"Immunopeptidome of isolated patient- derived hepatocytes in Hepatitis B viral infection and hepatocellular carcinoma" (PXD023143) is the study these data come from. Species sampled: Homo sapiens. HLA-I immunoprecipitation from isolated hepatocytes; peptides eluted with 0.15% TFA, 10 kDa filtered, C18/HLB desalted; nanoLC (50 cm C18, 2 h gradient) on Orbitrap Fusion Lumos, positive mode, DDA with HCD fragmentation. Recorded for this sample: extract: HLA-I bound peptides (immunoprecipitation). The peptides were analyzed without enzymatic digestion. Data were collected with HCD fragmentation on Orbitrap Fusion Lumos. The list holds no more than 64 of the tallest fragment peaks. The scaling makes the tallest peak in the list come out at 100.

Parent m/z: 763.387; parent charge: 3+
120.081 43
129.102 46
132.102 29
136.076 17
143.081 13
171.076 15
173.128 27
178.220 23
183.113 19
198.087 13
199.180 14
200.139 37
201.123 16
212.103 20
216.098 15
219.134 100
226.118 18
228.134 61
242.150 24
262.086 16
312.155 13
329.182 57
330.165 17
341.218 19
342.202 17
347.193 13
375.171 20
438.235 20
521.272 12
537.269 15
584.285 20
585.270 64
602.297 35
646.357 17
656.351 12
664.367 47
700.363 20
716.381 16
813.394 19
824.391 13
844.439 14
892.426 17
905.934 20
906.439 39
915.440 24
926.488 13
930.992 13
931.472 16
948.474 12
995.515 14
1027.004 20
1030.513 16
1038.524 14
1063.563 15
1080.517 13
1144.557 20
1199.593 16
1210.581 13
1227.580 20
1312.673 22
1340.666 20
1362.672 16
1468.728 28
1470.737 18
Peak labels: 132.102 y(1) +L, 219.134 y(2) +S, 347.193 y(3) +Q, 664.367 y(6) +GFI, 1362.672 y(12), 228.134 b(2) +QV, 341.218 b(3) +L, 602.297 b(5) +NM(+15.99), 813.394 b(7) +PN, 201.123 y(2)-H2O, 329.182 y(3)-H2O, 330.165 y(3)-NH3, 646.357 y(6)-H2O, 438.235 b(4)-NH3, 584.285 b(5)-H2O, 585.270 b(5)-NH3, 905.934 b(16)-H2O++, 1027.004 b(18)-NH3++, 200.139 a(2), 198.087 int(QS-H2O), 212.103 int(PN), 216.098 int(QS), 242.150 int(IQ), 262.086 int(NM(+15.99)), 375.171 int(LNM(+15.99)), 120.081 imm. F, 906.439 b(16)-H2O++ 13C
Call: QVLNM(+15.99)PNLNADQRNGFIQSL
Match confidence: 0.90
Runners-up: n/a
Modified residues: oxidation on M5 | Molecular formula: C97H158N30O32S | Calculated mass: 2287.1379 Da | Share of listed intensity explained: 56% | Cleavages seen: 9 of 19 | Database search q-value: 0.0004 | Protein: Immunoglobulin G-binding protein A (spa, P38507) | Measured neutral mass: 2287.139 Da